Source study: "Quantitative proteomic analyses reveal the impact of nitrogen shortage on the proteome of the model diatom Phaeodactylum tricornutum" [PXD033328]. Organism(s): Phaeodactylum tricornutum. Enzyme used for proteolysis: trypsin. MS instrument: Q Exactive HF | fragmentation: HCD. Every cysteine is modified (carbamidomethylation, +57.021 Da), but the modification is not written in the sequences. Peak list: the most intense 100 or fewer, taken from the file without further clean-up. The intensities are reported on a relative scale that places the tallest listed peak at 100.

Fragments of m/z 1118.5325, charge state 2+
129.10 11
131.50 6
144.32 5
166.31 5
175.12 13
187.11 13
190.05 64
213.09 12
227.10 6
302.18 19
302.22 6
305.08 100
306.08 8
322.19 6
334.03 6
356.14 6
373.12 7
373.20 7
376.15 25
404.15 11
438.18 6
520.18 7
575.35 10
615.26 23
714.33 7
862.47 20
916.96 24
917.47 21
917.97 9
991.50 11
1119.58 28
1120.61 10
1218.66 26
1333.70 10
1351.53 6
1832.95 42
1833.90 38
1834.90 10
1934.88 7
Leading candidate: [Acetyl]-M[Oxidation]DVPATTEDVKESAESITVR
How sure: very likely, 90%
Not ruled out: none
Elemental formula: C92H154N24O38S; Mass error: -3.2 ppm; Matched intensity: 64%; Protein: Uncharacterized protein (PTTT1_LOCUS14121, A0A8J9SSM9); Taxon: Phaeodactylum tricornutum; Observed mass: 2235.050 Da
Ion assignments: b2 at 305.08, b1 at 190.05, y17 at 1832.95, y11 at 1218.66, a3 at 376.15, y17²⁺ at 916.96, int(PATTED) at 615.26, y17²⁺ iso1 at 917.47, y8 at 862.47, y1 at 175.12, y9 at 991.50, b3 at 404.15, y12 at 1333.70, y5 at 575.35, y17²⁺ iso2 at 917.97, b2 iso1 at 306.08